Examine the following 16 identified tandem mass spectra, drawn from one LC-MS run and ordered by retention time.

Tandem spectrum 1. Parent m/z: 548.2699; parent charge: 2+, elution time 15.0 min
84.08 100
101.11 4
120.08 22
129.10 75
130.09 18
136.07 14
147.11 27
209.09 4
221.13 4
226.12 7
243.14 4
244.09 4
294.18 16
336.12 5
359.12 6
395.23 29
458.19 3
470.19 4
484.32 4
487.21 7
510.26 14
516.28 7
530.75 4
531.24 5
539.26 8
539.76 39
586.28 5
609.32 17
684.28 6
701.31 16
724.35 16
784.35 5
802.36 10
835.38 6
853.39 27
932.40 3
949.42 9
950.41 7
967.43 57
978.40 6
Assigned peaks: y1 +K = 147.11, y2 +F = 294.18, y3 +T = 395.23, y4 +D = 510.26, y5 +V = 609.32, y6 +D = 724.35, y7 +E = 853.39, y8 +N = 967.43, b2 +KN = 243.14, b4 +ED = 487.21, b5 +V = 586.28, b6 +D = 701.31, b7 +T = 802.36, b8 +F = 949.42, y1-H2O = 129.10, y1-NH3 = 130.09, y7-H2O = 835.38, y8-NH3 = 950.41, b2-NH3 = 226.12, b4-NH3 = 470.19, b6-NH3 = 684.28, b7-H2O = 784.35, b8-NH3 = 932.40, a1 = 101.11, precursor-H2O++ = 539.26, precursor-NH3++ = 539.76, int(NE) = 244.09, int(NED) = 359.12, int(NEDV) = 458.19, imm. K-NH3 = 84.08, imm. F = 120.08
Best candidate: KNEDVDTFK
Probability: 99%
Error: +0.8 ppm
Protein match: Uncharacterized protein (KIW84_042323, A0A9D4XFB2)
Taxon: Pisum sativum
Observed mass: 1094.525 Da

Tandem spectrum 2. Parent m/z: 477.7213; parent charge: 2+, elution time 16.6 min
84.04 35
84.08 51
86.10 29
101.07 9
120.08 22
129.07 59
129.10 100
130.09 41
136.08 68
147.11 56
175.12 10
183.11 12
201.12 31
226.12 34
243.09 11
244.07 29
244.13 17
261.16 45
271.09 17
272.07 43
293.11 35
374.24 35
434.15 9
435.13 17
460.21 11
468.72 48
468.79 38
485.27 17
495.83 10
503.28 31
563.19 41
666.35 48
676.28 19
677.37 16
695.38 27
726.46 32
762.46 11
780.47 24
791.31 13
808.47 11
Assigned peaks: y1 +K = 147.11, y2 +N = 261.16, y3 +L = 374.24, y4 +E = 503.28, y5 +Y = 666.35, y1-H2O = 129.10, y1-NH3 = 130.09, y2-NH3 = 244.13, y4-H2O = 485.27, b2-H2O = 271.09, b2-NH3 = 272.07, b3-H2O = 434.15, b3-NH3 = 435.13, b4-H2O = 563.19, b5-H2O = 676.28, b6-NH3 = 791.31, a1 = 101.07, precursor-H2O++ = 468.72, int(YE) = 293.11, imm. E-H2O = 84.04, imm. K-NH3 = 84.08, imm. L/I = 86.10, imm. Y = 136.08
Best candidate: QC(cam)YELNK
Probability: 99%
Error: +0.4 ppm
Protein match: Photosynthetic NDH subunit of subcomplex B 1 (KIW84_076945, A0A9D4VZ51)
Taxon: Pisum sativum
Observed mass: 953.428 Da

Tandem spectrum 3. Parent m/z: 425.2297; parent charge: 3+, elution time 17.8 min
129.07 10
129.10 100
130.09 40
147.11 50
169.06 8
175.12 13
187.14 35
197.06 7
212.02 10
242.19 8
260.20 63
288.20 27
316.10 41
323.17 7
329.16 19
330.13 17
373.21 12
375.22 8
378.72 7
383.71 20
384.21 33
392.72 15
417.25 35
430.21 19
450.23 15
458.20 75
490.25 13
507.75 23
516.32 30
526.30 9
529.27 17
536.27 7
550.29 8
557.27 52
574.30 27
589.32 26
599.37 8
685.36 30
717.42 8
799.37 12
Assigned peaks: y1 +K = 147.11, y2 +L = 260.20, y3 +D = 375.22, y4 +D = 490.25, y5 +V = 589.32, y6 +K = 717.42, b3 +GRD = 329.16, b4 +E = 458.20, b5 +V = 557.27, b6 +K = 685.36, b7++ +V = 392.72, b8++ +D = 450.23, b9++ +D = 507.75, y1-H2O = 129.10, y1-NH3 = 130.09, y2-H2O = 242.19, b7-H2O++ = 383.71, b7-NH3++ = 384.21, a4 = 430.21, a5 = 529.27, int(VDD) = 330.13
Best candidate: GRDEVKVDDLK
Probability: 99%
Error: -0.1 ppm
Observed mass: 1272.667 Da

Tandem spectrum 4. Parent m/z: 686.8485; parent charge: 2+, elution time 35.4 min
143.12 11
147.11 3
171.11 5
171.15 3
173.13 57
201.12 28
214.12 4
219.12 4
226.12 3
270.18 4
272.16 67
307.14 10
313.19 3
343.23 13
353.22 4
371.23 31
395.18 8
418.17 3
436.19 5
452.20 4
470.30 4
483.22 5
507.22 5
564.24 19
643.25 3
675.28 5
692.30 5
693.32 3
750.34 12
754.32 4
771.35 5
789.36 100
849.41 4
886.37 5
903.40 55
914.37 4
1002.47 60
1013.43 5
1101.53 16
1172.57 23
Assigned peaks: y1 +K = 147.11, y2 +C(cam) = 307.14, y3 +E = 436.19, y4 +A = 507.22, y5 +G = 564.24, y6 +Q = 692.30, y7 +P = 789.36, y7++ = 395.18, y8 +N = 903.40, y8++ = 452.20, y9 +V = 1002.47, y10 +V = 1101.53, y11 +A = 1172.57, b2 +SI = 201.12, b3 +A = 272.16, b4 +V = 371.23, b5 +V = 470.30, y3-H2O = 418.17, y6-NH3 = 675.28, y7-H2O = 771.35, y8-NH3 = 886.37, b4-H2O = 353.22, a2 = 173.13, a4 = 343.23, int(AV-CO) = 143.12, int(AV) = 171.11, int(VN) = 214.12, int(PQ) = 226.12, int(AVV) = 270.18, int(VVN) = 313.19, int(PQGAE) = 483.22, int(PQGAEC(cam)) = 643.25
Best candidate: SIAVVNPQGAEC(cam)K
Probability: 99%
Error: +0.6 ppm
Protein match: Variant 3 (KIW84_023422, A0A9D5BB75)
Taxon: Pisum sativum
Observed mass: 1371.682 Da

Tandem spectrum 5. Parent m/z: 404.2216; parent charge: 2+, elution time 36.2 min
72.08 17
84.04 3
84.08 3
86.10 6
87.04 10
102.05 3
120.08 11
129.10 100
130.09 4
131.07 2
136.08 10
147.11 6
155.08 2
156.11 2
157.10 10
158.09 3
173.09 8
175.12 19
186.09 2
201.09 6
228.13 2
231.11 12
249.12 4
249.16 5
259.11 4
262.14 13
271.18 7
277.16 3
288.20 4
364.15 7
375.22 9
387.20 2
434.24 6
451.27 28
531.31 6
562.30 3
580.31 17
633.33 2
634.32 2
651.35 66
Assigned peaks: y1 +R = 175.12, y2 +L = 288.20, y3 +Y = 451.27, y4 +E = 580.31, y5 +A = 651.35, b2 +GV = 157.10, b3 +A = 228.13, y1-NH3 = 158.09, y2-NH3 = 271.18, y3-NH3 = 434.24, y4-H2O = 562.30, y5-NH3 = 634.32, a2 = 129.10, int(AE-CO) = 173.09, int(AE) = 201.09, int(YL-CO) = 249.16, int(YL) = 277.16, int(AEY) = 364.15, imm. V = 72.08, imm. E-H2O = 84.04, imm. L/I = 86.10, imm. E = 102.05, imm. Y = 136.08
Best candidate: GVAEYLR
Probability: 98%
Error: -0.0 ppm
Observed mass: 806.429 Da

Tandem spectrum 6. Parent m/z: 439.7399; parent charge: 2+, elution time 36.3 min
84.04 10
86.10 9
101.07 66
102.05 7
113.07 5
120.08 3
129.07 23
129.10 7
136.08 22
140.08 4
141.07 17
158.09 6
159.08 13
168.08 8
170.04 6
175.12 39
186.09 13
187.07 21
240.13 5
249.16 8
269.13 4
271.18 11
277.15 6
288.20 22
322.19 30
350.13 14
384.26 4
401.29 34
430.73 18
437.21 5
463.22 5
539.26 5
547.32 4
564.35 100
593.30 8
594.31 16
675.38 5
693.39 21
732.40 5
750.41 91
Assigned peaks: y1 +R = 175.12, y2 +I = 288.20, y3 +L = 401.29, y4 +Y = 564.35, y5 +E = 693.39, y6 +G = 750.41, b2 +GA = 129.07, b3 +G = 186.09, y2-NH3 = 271.18, y3-NH3 = 384.26, y4-NH3 = 547.32, y5-H2O = 675.38, y6-H2O = 732.40, b3-H2O = 168.08, a2 = 101.07, a3 = 158.09, precursor-H2O++ = 430.73, int(GE-CO) = 159.08, int(GE) = 187.07, int(YL-CO) = 249.16, int(YL) = 277.15, int(GEY) = 350.13, int(GEYL) = 463.22, imm. E-H2O = 84.04, imm. L/I = 86.10, imm. E = 102.05, imm. Y = 136.08
Best candidate: GAGEYLIR
Probability: 99%
Error: -0.6 ppm
Protein match: Iron-sulfur cluster biosynthesis family protein (KIW84_035019, A0A9D4Y1R8)
Taxon: Pisum sativum
Observed mass: 877.465 Da

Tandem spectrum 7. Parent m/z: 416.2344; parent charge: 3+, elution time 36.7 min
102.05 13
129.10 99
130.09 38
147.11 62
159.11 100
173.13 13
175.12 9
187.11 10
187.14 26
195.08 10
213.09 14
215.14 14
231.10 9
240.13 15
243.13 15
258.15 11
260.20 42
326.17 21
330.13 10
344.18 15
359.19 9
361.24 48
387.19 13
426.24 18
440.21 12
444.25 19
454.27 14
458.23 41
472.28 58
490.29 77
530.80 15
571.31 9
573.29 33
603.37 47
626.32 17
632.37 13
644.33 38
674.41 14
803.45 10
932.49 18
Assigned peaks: y1 +K = 147.11, y2 +L = 260.20, y3 +T = 361.24, y4 +E = 490.29, y5 +L = 603.37, y6 +A = 674.41, y7 +E = 803.45, y8 +E = 932.49, y9++ +K = 530.80, b2 +SV = 187.11, b4 +KE = 444.25, b5 +E = 573.29, b6 +A = 644.33, y1-H2O = 129.10, y1-NH3 = 130.09, y4-H2O = 472.28, b4-H2O = 426.24, b6-H2O = 626.32, a2 = 159.11, int(TL-CO) = 187.14, int(ET-H2O) = 213.09, int(TL) = 215.14, int(ET) = 231.10, int(KE-H2O) = 240.13, int(LE) = 243.13, int(KE) = 258.15, int(LET-H2O) = 326.17, int(EEA) = 330.13, int(LET) = 344.18, int(KEE) = 387.19, int(KEEA) = 458.23, imm. E = 102.05
Best candidate: SVKEEALETLK
Probability: 99%
Error: -0.2 ppm
Protein match: Transmembrane protein (KIW84_056748, A0A9D4WZ66)
Taxon: Pisum sativum
Observed mass: 1245.681 Da

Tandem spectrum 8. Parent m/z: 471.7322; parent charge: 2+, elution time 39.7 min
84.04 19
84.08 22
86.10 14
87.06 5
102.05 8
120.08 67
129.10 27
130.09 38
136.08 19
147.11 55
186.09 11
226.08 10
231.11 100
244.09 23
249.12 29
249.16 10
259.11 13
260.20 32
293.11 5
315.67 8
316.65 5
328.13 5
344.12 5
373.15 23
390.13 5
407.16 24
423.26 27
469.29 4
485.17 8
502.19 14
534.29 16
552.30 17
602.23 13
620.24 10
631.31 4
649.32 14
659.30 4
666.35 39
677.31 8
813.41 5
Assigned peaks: y1 +K = 147.11, y2 +I = 260.20, y3 +Y = 423.26, y4 +E = 552.30, y5 +N = 666.35, y6 +F = 813.41, y1-H2O = 129.10, y1-NH3 = 130.09, y4-H2O = 534.29, y5-NH3 = 649.32, b2-H2O = 259.11, b3-H2O = 373.15, b4-H2O = 502.19, a1 = 102.05, a2 = 249.12, int(NE-H2O) = 226.08, int(NE) = 244.09, int(EY) = 293.11, int(NEY) = 407.16, imm. E-H2O = 84.04, imm. K-NH3 = 84.08, imm. L/I = 86.10, imm. N = 87.06, imm. F = 120.08, imm. Y = 136.08
Best candidate: EFNEYIK
Probability: 99%
Error: +0.4 ppm
Protein match: Protein PLASTID TRANSCRIPTIONALLY ACTIVE 10 (KIW84_054056, A0A9D5AHM6)
Taxon: Pisum sativum
Observed mass: 941.450 Da

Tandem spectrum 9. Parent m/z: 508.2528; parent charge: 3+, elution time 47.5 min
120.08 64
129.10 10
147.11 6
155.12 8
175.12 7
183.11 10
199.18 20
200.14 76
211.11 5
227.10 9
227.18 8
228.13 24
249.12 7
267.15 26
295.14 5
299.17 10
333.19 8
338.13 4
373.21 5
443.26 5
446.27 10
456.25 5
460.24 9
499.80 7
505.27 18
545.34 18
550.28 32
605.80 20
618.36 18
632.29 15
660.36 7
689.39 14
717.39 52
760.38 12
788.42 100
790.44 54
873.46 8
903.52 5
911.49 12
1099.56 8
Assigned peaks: y1 +K = 147.11, y3 +PE = 373.21, y4 +S = 460.24, y6 +GD = 632.29, y7 +K = 760.38, y8 +I = 873.46, y10 +PE = 1099.56, y10++ = 550.28, b2 +FF = 295.14, y1-H2O = 129.10, y11-H2O++ = 605.80, a2 = 267.15, imm. F = 120.08
Best candidate: FFEPEIKGDSPEK
Probability: 99%
Error: +0.9 ppm
Observed mass: 1521.737 Da
Probably co-isolated: NLAGDVIGTR, charge 2, m/z 508.28; its peaks: y1 = 175.12, b2 = 228.13, b3 = 299.17, y3 = 333.19, y4 = 446.27, y5 = 545.34, y6 = 660.36, y7 = 717.39, y8 = 788.42

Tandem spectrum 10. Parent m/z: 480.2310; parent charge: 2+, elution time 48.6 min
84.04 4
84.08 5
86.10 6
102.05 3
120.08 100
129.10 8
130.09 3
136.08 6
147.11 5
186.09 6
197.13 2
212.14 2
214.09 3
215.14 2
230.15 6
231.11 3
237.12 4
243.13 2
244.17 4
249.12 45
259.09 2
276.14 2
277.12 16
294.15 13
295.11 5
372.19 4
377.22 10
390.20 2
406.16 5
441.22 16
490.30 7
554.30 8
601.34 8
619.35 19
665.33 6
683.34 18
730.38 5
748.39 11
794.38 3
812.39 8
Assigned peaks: y1 +K = 147.11, y2 +M(ox) = 294.15, y3 +F = 441.22, y4 +I = 554.30, y5 +E = 683.34, y6 +E = 812.39, b2 +FE = 277.12, b3 +E = 406.16, y1-H2O = 129.10, y1-NH3 = 130.09, y2-CH4SO = 230.15, y2-H2O = 276.14, y3-CH4SO = 377.22, y4-CH4SO = 490.30, y5-CH4SO = 619.35, y5-H2O = 665.33, y6-CH4SO = 748.39, y6-H2O = 794.38, a2 = 249.12, int(EI-CO) = 215.14, int(EI) = 243.13, int(EE) = 259.09, int(FM(ox)) = 295.11, int(EIF) = 390.20, imm. E-H2O = 84.04, imm. K-NH3 = 84.08, imm. L/I = 86.10, imm. E = 102.05, imm. F = 120.08
Best candidate: FEEIFM(ox)K
Probability: 99%
Error: +0.5 ppm
Observed mass: 958.447 Da

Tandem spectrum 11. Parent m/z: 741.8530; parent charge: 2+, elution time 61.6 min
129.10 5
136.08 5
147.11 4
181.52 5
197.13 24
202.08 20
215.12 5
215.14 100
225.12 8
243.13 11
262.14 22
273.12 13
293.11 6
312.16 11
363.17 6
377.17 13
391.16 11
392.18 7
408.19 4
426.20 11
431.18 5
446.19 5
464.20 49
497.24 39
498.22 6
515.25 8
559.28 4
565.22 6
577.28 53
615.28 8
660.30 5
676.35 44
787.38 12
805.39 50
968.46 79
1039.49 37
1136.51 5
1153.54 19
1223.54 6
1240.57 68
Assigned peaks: y1 +K = 147.11, y2 +D = 262.14, y3 +D = 377.17, y4 +S = 464.20, y5 +L = 577.28, y6 +V = 676.35, y7 +E = 805.39, y8 +Y = 968.46, y9 +A = 1039.49, y10 +N = 1153.54, y11 +S = 1240.57, b2 +EI = 243.13, b5 +SNA = 515.25, y1-H2O = 129.10, y4-H2O = 446.19, y7-H2O = 787.38, y10-NH3 = 1136.51, y11-NH3 = 1223.54, b2-H2O = 225.12, b3-H2O = 312.16, b4-H2O = 426.20, b5-H2O = 497.24, b5-NH3 = 498.22, b6-H2O = 660.30, a2 = 215.14, int(SN) = 202.08, int(SNA) = 273.12, int(YE) = 293.11, int(YEV) = 392.18, int(LSDD) = 431.18, imm. Y = 136.08
Best candidate: EISNAYEVLSDDK
Probability: 99%
Error: +1.9 ppm
Observed mass: 1481.691 Da

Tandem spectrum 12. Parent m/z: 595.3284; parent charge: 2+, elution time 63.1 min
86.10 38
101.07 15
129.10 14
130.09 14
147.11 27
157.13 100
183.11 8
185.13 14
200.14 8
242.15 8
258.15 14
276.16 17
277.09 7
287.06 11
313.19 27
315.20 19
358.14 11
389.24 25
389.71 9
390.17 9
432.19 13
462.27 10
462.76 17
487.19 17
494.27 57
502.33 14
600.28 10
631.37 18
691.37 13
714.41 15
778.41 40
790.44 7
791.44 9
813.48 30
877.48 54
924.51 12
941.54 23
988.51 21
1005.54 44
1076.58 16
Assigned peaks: y1 +K = 147.11, y2 +E = 276.16, y3 +L = 389.24, y4 +I = 502.33, y5 +E = 631.37, y6 +M(ox) = 778.41, y6++ = 389.71, y7 +V = 877.48, y8 +Q = 1005.54, b2 +AI = 185.13, b3 +Q = 313.19, y1-H2O = 129.10, y1-NH3 = 130.09, y2-H2O = 258.15, y6-CH4SO = 714.41, y7-CH4SO = 813.48, y8-CH4SO = 941.54, y8-NH3 = 988.51, y8-H2O++ = 494.27, a2 = 157.13, int(IQ) = 242.15, int(M(ox)E) = 277.09, int(M(ox)EI) = 390.17, imm. L/I = 86.10, imm. Q = 101.07
Best candidate: AIQVM(ox)EILEK
Probability: 99%
Error: -0.1 ppm
Protein match: Uncharacterized protein (KIW84_063868, A0A9D4WB09)
Taxon: Pisum sativum
Observed mass: 1188.642 Da

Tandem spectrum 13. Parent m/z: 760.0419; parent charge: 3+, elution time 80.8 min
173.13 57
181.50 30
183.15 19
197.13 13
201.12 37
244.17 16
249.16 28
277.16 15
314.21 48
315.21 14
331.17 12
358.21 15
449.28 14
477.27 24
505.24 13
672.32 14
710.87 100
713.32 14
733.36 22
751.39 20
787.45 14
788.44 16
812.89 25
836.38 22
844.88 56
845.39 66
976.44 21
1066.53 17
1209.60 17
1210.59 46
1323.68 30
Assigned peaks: y2 +PK = 244.17, y3 +N = 358.21, y4 +M(ox) = 505.24, y6 +EV = 733.36, y8 +NE = 976.44, y15++ = 844.88, b2 +SI = 201.12, b3 +L = 314.21, b4 +Y = 477.27, y15-CH4SO++ = 812.89, y15-NH3++ = 836.38, a2 = 173.13, a4 = 449.28, int(LY-CO) = 249.16, int(LY) = 277.16, y15++ 13C = 845.39
Best candidate: SILYIPSM(ox)GPLNNEEVM(ox)NPK
Probability: 90%
Error: +0.8 ppm
Protein match: Histidine kinase/HSP90-like ATPase domain-containing protein (KIW84_022757, A0A9D4YFN9)
Taxon: Pisum sativum
Observed mass: 2277.104 Da

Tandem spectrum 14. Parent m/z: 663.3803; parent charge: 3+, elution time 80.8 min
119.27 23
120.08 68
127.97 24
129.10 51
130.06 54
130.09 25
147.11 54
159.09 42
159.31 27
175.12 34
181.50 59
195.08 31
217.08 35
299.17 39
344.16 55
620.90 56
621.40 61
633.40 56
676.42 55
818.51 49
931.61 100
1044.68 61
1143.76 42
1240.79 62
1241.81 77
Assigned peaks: y1 +K = 147.11, y5 = 633.40, y7 +GK = 818.51, y8 +I = 931.61, y9 +I = 1044.68, y10 +V = 1143.76, y11 +P = 1240.79, y11++ = 620.90, b4 = 344.16, y1-H2O = 129.10, y1-NH3 = 130.09, y12-NH3++ = 676.42, imm. F = 120.08, y11++ 13C = 621.40
Best candidate: TGNAFEQPVIIGKPYILK
Probability: 90%
Error: +2.4 ppm
Observed mass: 1987.119 Da

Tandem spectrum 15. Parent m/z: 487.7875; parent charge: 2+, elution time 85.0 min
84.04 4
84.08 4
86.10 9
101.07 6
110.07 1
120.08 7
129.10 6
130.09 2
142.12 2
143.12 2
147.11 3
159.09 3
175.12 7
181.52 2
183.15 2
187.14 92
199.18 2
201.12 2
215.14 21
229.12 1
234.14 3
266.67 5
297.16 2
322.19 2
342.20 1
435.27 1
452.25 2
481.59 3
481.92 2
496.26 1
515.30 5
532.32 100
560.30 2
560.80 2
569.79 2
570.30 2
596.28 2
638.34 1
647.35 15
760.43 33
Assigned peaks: y1 +R = 175.12, y2 +F = 322.19, y3 +L = 435.27, y4 +P = 532.32, y4++ = 266.67, y5 +D = 647.35, y6 +L = 760.43, b2 +TL = 215.14, y4-NH3 = 515.30, a2 = 187.14, int(LD-CO) = 201.12, int(LD) = 229.12, imm. L/I = 86.10, imm. F = 120.08
Best candidate: TLLDPLFR
Probability: 99%
Error: +0.8 ppm
Protein match: Metallo-beta-lactamase domain-containing protein (KIW84_022515, A0A9D4YF41)
Taxon: Pisum sativum
Observed mass: 973.560 Da

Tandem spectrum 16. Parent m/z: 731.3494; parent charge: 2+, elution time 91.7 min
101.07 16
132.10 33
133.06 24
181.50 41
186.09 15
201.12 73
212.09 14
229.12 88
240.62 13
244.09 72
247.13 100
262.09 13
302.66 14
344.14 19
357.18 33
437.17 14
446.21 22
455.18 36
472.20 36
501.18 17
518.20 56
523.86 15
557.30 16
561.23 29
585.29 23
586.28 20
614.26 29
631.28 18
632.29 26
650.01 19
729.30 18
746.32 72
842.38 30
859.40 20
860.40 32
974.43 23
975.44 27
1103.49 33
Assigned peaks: y1 +I = 132.10, y2 +D = 247.13, b2 +NA = 186.09, b5 +ANM(ox) = 518.20, b6 +I = 631.28, b7 +D = 746.32, b8 +I = 859.40, b9 +D = 974.43, y2-H2O = 229.12, y5-H2O = 585.29, y5-NH3 = 586.28, b5-NH3 = 501.18, b6-NH3 = 614.26, b7-NH3 = 729.30, b8-NH3 = 842.38, int(DQ) = 244.09, int(NM(ox)) = 262.09, int(DID) = 344.14, int(IDQ) = 357.18, int(ANM(ox)I) = 446.21, int(DIDQ) = 472.20, imm. Q = 101.07, b9 13C = 975.44
Best candidate: NAANM(ox)IDIDQLDI
Probability: 99%
Error: +1.7 ppm
Protein match: DNA gyrase subunit B (KIW84_032669, A0A9D4XYK5)
Taxon: Pisum sativum
Observed mass: 1460.684 Da

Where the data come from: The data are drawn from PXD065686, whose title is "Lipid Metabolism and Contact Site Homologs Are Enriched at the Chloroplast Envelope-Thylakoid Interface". Material from Lathyrus oleraceus was analysed. Conditions of this sample: material: chloroplast membrane fraction; extract: sucrose gradient membrane fraction, in-gel tryptic digest. Enzyme: trypsin. For these measurements the instrument was Orbitrap Eclipse.